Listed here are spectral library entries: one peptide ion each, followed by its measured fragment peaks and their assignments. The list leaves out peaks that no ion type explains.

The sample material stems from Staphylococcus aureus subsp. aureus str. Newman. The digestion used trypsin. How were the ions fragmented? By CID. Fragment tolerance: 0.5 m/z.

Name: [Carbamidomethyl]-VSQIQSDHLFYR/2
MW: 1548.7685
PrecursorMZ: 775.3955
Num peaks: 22
338.21 48 y2
372.18 94 b3
485.26 288 y3 or b4
589.99 50 y9²⁺
598.33 125 y4
653.94 184 y10²⁺
697.34 285 y11²⁺
735.43 224 y5
736.37 64 y5 M+1
766.12 999 precursor-H2O²⁺
850.34 95 y6
937.48 364 y7
938.49 122 y7 M+1
952.52 123 b8
1065.58 607 y8
1066.56 226 y8 M+1
1178.66 238 y9
1179.61 86 y9 M+1
1212.57 102 b10
1306.80 114 y10
1307.64 43 y10 M+1
1393.80 55 y11
Confidence: fairly high, 85%